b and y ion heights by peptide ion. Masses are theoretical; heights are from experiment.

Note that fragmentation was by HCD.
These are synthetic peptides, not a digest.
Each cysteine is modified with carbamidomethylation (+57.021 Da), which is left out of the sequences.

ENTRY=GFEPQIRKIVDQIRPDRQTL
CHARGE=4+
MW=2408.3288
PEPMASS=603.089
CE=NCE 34
m/z       int       annotation
=============================
132.102   90        y1+
205.097   170       b2+
233.150   10        y2+
334.140   10        b3+
517.309   30        y4+
563.820   160       y9++
580.008   10        y14+++
617.702   30        y15+++
621.333   50        y10++
660.388   50        y16+++
670.868   30        y11++
692.739   999       y17+++
727.410   20        y12++
729.389   30        y6+
735.754   420       y18+++
791.457   30        y13++

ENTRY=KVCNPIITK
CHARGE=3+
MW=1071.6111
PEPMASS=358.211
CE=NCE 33
m/z       int       annotation
=============================
147.113   807       y1+
228.171   68        b2+
248.160   999       y2+
286.194   110       y5++
361.245   602       y3+
388.201   151       b3+
474.329   123       y4+
502.244   588       b4+
571.381   68        y5+
599.297   55        b5+

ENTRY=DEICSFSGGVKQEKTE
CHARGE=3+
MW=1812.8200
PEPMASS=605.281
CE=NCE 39
m/z       int       annotation
=============================
148.060   228       y1+
245.077   999       b2+
249.108   228       y2+
358.161   54        b3+
377.203   87        y3+
381.703   22        y6++
506.246   54        y4+
531.775   98        y10++
605.309   87        y11++
634.304   54        y5+
648.825   54        y12++
728.840   43        y13++
762.399   109       y6+
861.468   22        y7+
918.489   33        y8+
975.511   76        y9+
1062.543  130       y10+
1209.611  43        y11+
1296.643  11        y12+

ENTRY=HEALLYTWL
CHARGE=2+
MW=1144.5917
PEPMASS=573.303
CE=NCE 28
m/z       int       annotation
=============================
132.102   170       y1+
267.109   106       b2+
318.181   468       y2+
338.146   64        b3+
364.192   32        b6++
414.716   96        b7++
419.229   53        y3+
451.230   244       b4+
564.314   606       b5+
727.377   574       b6+
828.425   999       b7+
1014.504  138       b8+

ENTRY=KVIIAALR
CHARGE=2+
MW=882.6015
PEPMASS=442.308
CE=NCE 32
m/z       int       annotation
=============================
175.119   90        y1+
228.171   70        b2+
288.203   10        y2+
341.255   50        b3+
359.240   40        y3+
430.277   220       y4+
454.339   10        b4+
543.361   390       y5+
656.445   999       y6+
755.514   410       y7+

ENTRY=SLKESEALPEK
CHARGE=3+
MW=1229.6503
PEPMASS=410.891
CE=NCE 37
m/z       int       annotation
=============================
147.113   350       y1+
187.108   130       y3++
201.123   70        b2+
276.155   270       y2+
329.218   10        b3+
373.208   999       y3+
458.261   110       b4+
486.292   70        y4+
557.329   30        y5+
674.336   70        b6+
745.373   40        b7+
773.404   10        y7+
902.447   10        y8+

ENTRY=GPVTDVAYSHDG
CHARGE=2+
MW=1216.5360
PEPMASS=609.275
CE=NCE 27
m/z       int       annotation
=============================
155.081   809       b2+
191.066   10        y2+
254.150   420       b3+
328.125   220       y3+
355.198   190       b4+
415.157   270       y4+
470.225   150       b5+
514.246   20        b10++
569.293   110       b6+
571.759   60        b11++
578.221   310       y5+
580.765   120       y11++
640.330   70        b7+
649.258   529       y6+
748.326   290       y7+
803.393   30        b8+
863.353   470       y8+
964.401   999       y9+
1027.484  10        b10+
1063.469  240       y10+

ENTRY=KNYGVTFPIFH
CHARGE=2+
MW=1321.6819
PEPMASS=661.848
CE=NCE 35
m/z       int       annotation
=============================
156.077   999       y1+
243.145   80        b2+
303.145   559       y2+
406.208   60        b3+
416.229   20        y3+
454.237   10        b8++
463.230   20        b4+
513.282   400       y4+
562.298   60        b5+
660.350   60        y5+
663.346   30        b6+
761.398   60        y6+
810.414   110       b7+
860.466   20        y7+
907.467   20        b8+
917.488   50        y8+
1020.551  50        b9+
1080.551  40        y9+
1167.620  20        b10+
1194.594  20        y10+

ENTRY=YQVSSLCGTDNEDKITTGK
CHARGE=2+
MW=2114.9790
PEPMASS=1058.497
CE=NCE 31
m/z       int       annotation
=============================
147.113   30        y1+
204.134   131       y2+
292.129   999       b2+
305.182   232       y3+
391.198   252       b3+
406.230   414       y4+
478.230   61        b4+
519.314   131       y5+
565.262   20        b5+
647.409   172       y6+
678.346   40        b6+
719.828   20        y13++
762.436   81        y7+
776.370   10        y14++
819.886   71        y15++
838.376   30        b7+
863.402   192       y16++
891.478   30        y8+
895.398   30        b8+
912.936   161       y17++
976.965   20        y18++
1005.521  151       y9+
1111.472  10        b10+
1120.548  81        y10+
1221.596  50        y11+
1278.617  242       y12+
1438.648  161       y13+
1551.732  40        y14+
1638.764  40        y15+
1710.764  10        b15+
1725.796  40        y16+

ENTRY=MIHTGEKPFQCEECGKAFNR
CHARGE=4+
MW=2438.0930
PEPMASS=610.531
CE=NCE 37
m/z       int       annotation
=============================
175.119   160       y1+
245.132   160       b2+
289.162   120       y2+
318.185   60        y5++
346.696   60        y6++
382.191   330       b3+
399.202   30        b7++
426.711   190       y7++
436.230   390       y3+
483.238   50        b4+
491.232   80        y8++
507.267   999       y4+
540.260   20        b5+
548.242   110       y13+++
555.753   20        y9++
583.246   20        b14+++
585.292   20        b10++
590.940   60        y14+++
635.362   170       y5+
635.769   190       y10++
652.961   40        y16+++
665.308   30        b11++
669.302   70        b6+
686.644   190       y17+++
692.384   370       y6+
699.798   120       y11++
729.829   20        b12++
732.330   60        y18+++
773.332   170       y12++
794.350   20        b13++
797.397   50        b7+
821.859   500       y13++
852.414   340       y7+
885.906   50        y14++
950.427   30        y15++
978.938   30        y16++
981.457   200       y8+
1029.462  50        y17++
1110.500  140       y9+
1270.530  170       y10+
1398.589  60        y11+
1545.657  30        y12+
1642.710  40        y13+

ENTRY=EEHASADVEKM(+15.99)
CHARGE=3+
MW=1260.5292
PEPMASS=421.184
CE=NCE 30
m/z       int       annotation
=============================
166.053   290       y1+
261.633   140       y4++
277.614   70        b5++
294.148   629       y2+
396.151   240       b3+
423.191   999       y3+
467.188   200       b4+
522.259   460       y4+
554.221   200       b5+
637.286   300       y5+
740.285   410       b7+

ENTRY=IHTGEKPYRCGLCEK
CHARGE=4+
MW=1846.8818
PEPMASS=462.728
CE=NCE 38
m/z       int       annotation
=============================
147.113   320       y1+
251.150   609       b2+
276.155   100       y2+
352.198   70        b3+
394.851   130       y9+++
409.219   30        b4+
433.880   20        b11+++
436.186   210       y3+
437.550   10        y10+++
461.715   50        y7++
499.571   20        y12+++
533.254   50        y13+++
538.262   50        b5+
543.247   360       y8++
549.270   60        y4+
578.940   30        y14+++
591.773   999       y9++
606.292   70        y5+
650.317   100       b11++
655.821   90        y10++
748.853   80        y12++
766.322   50        y6+
799.377   80        y13++
922.423   50        y7+
1085.487  80        y8+
1182.539  180       y9+

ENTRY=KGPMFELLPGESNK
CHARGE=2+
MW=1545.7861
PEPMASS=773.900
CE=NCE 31
m/z       int       annotation
=============================
147.113   190       y1+
186.124   40        b2+
261.156   160       y2+
348.188   230       y3+
414.217   40        b4+
477.230   50        y4+
534.252   50        y5+
561.285   70        b5+
631.305   999       y6+
681.342   90        y12++
690.328   60        b6+
700.848   30        b13++
709.853   30        y13++
744.389   190       y7+
803.412   130       b7+
857.473   90        y8+
916.496   480       b8+
986.515   100       y9+
1070.570  40        b10+
1133.584  140       y10+
1199.613  90        b11+
1264.624  40        y11+
1286.645  60        b12+
1400.688  30        b13+
1418.698  90        y13+

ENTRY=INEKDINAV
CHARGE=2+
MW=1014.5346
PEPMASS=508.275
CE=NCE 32
m/z       int       annotation
=============================
118.086   428       y1+
189.123   285       y2+
228.134   238       b2+
303.166   999       y3+
357.177   143       b3+
414.217   95        b7++
485.272   143       b4+
600.299   333       b5+
659.372   95        y6+
713.383   143       b6+
788.415   143       y7+
827.426   285       b7+
898.463   95        b8+
902.458   143       y8+